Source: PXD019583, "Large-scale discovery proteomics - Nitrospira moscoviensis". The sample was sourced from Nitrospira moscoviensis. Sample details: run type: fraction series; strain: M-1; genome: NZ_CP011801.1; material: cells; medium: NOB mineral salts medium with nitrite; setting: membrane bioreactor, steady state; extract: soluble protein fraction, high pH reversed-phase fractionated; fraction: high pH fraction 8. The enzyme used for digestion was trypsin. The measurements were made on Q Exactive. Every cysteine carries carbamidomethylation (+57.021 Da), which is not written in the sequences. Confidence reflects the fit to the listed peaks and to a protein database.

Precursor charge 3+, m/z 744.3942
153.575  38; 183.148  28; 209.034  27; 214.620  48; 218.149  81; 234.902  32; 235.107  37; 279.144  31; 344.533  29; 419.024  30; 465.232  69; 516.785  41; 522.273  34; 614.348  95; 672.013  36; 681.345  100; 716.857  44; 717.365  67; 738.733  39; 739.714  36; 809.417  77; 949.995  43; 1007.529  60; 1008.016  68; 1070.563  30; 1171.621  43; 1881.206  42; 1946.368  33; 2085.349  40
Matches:
1) RRDEFAATITAEAGKPIADAK: high, 90%
Chemical formula: C96H159N29O32
Calculated monoisotopic mass: 2230.1706 Da
Intensity explained: 60%
Backbone bonds with an ion: 8 of 20
From protein: NAD-dependent aldehyde dehydrogenase (NITMOv2_4299, A0A0K2GIB6)
Position in protein: 78-98
Protein's organism: Nitrospira moscoviensis
Fragment annotation:
153.575  38 (?); 183.148  28 (?); 209.034  27 (?); 214.620  48 (b_3²⁺); 218.149  81 (y_2); 234.902  32 (?); 235.107  37 (?); 279.144  31 (b_4²⁺); 344.533  29 (?); 419.024  30 (?); 465.232  69 (b_8-H2O²⁺); 516.785  41 (?); 522.273  34 (b_9-NH3²⁺); 614.348  95 (y_6); 672.013  36 (?); 681.345  100 (b_12²⁺); 716.857  44 (b_13²⁺); 717.365  67 (b_13²⁺ iso1); 738.733  39 (p-NH3³⁺); 739.714  36 (?); 809.417  77 (b_15²⁺); 949.995  43 (b_18²⁺); 1007.529  60 (b_19²⁺); 1008.016  68 (?); 1070.563  30 (?); 1171.621  43 (y_12); 1881.206  42 (?); 1946.368  33 (?); 2085.349  40 (?)